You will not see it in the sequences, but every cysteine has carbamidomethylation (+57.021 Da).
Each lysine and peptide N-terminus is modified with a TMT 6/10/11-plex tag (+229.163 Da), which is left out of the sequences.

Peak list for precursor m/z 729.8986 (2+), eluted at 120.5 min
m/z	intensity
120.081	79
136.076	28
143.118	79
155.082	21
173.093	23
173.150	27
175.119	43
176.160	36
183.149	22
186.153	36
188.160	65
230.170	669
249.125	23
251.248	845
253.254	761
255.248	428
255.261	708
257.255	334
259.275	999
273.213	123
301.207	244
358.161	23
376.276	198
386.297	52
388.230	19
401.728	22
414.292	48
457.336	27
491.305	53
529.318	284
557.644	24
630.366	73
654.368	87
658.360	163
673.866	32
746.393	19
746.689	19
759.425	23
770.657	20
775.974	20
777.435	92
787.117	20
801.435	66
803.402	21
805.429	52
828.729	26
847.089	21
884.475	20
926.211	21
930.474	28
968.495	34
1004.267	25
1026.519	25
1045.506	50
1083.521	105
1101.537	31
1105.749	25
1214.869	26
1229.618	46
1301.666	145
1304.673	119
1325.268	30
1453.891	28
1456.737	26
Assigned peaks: y1 at 376.276 | y2 at 491.305 | y3 at 654.368 | y4 at 801.435 | y5 at 930.474 | y6 at 1045.506 | b1 at 301.207 | b2 at 414.292 | b3 at 529.318 | b4 at 658.360 | b5 at 805.429 | b6 at 968.495 | b7 at 1083.521 | a1 at 273.213 | a2 at 386.297 | a4 at 630.366 | a5 at 777.435 | internal LDE at 358.161 | F immonium at 120.081 | Y immonium at 136.076 | whole tag at 230.170
ID: ALDEFYDK
Confidence in the match: confident, 99%
Molecular formula: C62[13C]8H105N11[15N]2O20
Mass error: +1.3 ppm
Intensity explained: 32%
Backbone bonds with an ion: 7 of 7
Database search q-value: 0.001
Measured neutral mass: 1457.783 Da

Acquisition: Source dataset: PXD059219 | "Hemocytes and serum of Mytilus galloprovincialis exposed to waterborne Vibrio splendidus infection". The analysed material came from Mytilus galloprovincialis. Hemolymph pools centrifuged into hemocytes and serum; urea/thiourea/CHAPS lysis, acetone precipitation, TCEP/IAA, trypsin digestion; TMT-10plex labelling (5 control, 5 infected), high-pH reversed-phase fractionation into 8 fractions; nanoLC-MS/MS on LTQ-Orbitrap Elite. Sample conditions: run type: fraction series; material: hemocytes; tmt mix: 5 control and 5 Vibrio splendidus infected pools; fraction: high pH fraction 4. Digested with trypsin. Acquisition instrument: LTQ Orbitrap Elite.